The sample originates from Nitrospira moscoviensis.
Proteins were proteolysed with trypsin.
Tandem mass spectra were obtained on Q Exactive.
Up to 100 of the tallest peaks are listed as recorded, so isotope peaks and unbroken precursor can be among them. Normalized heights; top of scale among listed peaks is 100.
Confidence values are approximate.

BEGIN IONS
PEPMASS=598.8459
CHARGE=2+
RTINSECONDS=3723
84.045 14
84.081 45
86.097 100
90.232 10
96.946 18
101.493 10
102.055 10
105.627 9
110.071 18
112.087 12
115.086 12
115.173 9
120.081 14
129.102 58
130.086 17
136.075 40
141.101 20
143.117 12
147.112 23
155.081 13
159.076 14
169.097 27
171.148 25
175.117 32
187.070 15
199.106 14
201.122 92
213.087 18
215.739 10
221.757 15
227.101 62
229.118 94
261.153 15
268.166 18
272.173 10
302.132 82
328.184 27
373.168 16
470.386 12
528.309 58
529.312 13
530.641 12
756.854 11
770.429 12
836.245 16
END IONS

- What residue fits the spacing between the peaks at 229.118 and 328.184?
  The distance between the peaks is 99.066, which fits the residue mass of valine (V), 99.068.

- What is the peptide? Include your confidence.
  DIVVEIPAVNK, high, 99%

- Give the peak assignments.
  84.045 (imm(E-H2O)), 84.081 (imm(K-NH3)), 86.097 (imm(L/I)), 102.055 (imm(E)), 129.102 (y1-H2O), 130.086 (y1-NH3), 147.112 (y1), 201.122 (a2), 229.118 (b2), 261.153 (y2), 268.166 (internal-PAV), 328.184 (b3), 528.309 (y5), 529.312 (y5 isotope), 770.429 (y7)

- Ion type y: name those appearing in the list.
  y1, y2, y5 and y7.

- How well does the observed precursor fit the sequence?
  Taking 598.8479 as the calculated m/z, the error equals -3.3 ppm.